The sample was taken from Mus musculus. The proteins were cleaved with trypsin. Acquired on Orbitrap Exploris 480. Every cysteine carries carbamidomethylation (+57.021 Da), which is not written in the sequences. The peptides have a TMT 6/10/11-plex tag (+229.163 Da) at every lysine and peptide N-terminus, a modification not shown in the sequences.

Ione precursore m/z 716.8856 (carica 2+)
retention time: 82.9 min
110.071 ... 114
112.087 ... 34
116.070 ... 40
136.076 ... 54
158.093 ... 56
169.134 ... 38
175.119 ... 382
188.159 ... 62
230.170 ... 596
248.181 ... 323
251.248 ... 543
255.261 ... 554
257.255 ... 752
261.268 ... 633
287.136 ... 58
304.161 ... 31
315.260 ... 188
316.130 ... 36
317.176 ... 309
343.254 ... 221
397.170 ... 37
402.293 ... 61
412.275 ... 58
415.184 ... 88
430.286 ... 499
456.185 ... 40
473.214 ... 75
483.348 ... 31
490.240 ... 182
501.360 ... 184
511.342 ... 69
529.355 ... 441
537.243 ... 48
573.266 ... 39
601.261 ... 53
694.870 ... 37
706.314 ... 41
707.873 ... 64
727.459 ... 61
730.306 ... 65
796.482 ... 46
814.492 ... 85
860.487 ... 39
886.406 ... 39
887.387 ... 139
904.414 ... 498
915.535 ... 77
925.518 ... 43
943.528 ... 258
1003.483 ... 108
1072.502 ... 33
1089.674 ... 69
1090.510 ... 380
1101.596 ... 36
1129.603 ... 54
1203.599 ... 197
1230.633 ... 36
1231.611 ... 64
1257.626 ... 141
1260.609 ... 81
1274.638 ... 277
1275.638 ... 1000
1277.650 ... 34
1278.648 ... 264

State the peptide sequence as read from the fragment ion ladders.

For precursor m/z 716.8856 and charge 2+: neutral mass 1431.757 Da.

y series | from C-terminus | start H2O + H+ (19.018):
y1 175.119: +156.101 = R
y2 304.161: +129.042 = possibly E
y3 490.240: +186.079 = W
y5 706.314: +216.074 = possibly D + T, or E + S
y7 904.414: +198.100 = possibly P + T
y8 1003.483: +99.069 = V
y9 1090.510: +87.027 = S
Remainder from the last y ion to MH+: 342.25 = L/I with the terminal +229.16

b series (read from the N-terminus; start 1.007, a proton):
b1 343.254: +342.247 = L/I with the terminal +229.16
b2 430.286: +87.032 = S
b3 529.355: +99.069 = V
b5 727.459: +198.104 = possibly P + T
b6 814.492: +87.033 = S
b7 943.528: +129.036 = E
b8 1129.603: +186.075 = W
From: last b ion; to: whole peptide (MH+ - H2O); difference: 285.15 = possibly E + R, or V + W

The steps fix LSV<198.104>SEW<129.042>R, where a mass stands for residues that they leave open. Leu and Ile weigh the same, so both are written L.

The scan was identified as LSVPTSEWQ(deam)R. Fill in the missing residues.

The gap of 198.104 is PT, calculated 198.100.
The gap of 129.042 is Q(deam), calculated 129.043.
Peptide mass: 1431.756 Da (calculated).

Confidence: almost certain, 99%
Identified fragments:
112.087  Imm-R-NH3
158.093  y1-NH3
175.119  y1
230.170  tag ion
287.136  y2-NH3
304.161  y2
315.260  a1
343.254  b1
402.293  a2
412.275  b2-H2O
415.184  PTSE internal
430.286  b2
473.214  y3-NH3
490.240  y3
501.360  a3
511.342  b3-H2O
529.355  b3
537.243  y9-NH3(2+)
601.261  PTSEW internal
706.314  y5
707.873  prec-H2O(2+)
727.459  b5
730.306  PTSEWQ(deam) internal
796.482  b6-H2O
814.492  b6
886.406  y7-H2O
887.387  y7-NH3
904.414  y7
915.535  a7
925.518  b7-H2O
943.528  b7
1003.483  y8
1072.502  y9-H2O
1090.510  y9
1129.603  b8